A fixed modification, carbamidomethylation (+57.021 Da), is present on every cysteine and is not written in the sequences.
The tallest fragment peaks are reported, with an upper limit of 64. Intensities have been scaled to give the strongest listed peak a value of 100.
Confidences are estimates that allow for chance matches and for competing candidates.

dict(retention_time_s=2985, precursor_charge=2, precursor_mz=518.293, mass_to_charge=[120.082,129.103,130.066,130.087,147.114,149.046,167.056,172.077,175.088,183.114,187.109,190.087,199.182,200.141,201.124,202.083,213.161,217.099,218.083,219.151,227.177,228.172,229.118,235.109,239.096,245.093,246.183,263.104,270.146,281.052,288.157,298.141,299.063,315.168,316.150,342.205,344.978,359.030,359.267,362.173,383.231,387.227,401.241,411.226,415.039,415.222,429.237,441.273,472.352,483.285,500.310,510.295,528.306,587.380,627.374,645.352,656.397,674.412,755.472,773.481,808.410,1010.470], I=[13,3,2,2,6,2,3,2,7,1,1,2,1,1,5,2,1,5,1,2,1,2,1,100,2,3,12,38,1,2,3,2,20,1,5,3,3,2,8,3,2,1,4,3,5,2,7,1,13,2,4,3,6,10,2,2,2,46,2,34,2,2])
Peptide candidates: {"DFVSN(deam)LIVK": "99%"}
PTMs: deamidation on N5
Elemental formula: C48H78N10O15
Cleavages seen: 7 of 8
Source protein: Myosin light chain kinase 2, skeletal/cardiac muscle (MYLK2, Q9H1R3)
Organism: Homo sapiens
Stretches of unproven order: D1-F2
Annotated peaks:
immonium F: 120.082
y1-H2O: 129.103
y1-NH3: 130.087
y1: 147.114
VS internal: 187.109
LI-CO internal: 199.182
N(deam)L-CO internal: 201.124
IV internal: 213.161
LI internal: 227.177
y2-H2O: 228.172
N(deam)L internal: 229.118
a2: 235.109
b2-H2O: 245.093
y2: 246.183
b2: 263.104
SN(deam)L-H2O internal: 298.141
SN(deam)L internal: 316.150
N(deam)LI internal: 342.205
y3: 359.267
b3: 362.173
VSN(deam)L internal: 415.222
SN(deam)LI internal: 429.237
N(deam)LIV internal: 441.273
y4: 472.352
y5: 587.380
y6-H2O: 656.397
y6: 674.412
y7-H2O: 755.472
y7: 773.481

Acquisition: Organism of origin: Homo sapiens. Protein cleavage by trypsin. The method of fragmentation was HCD.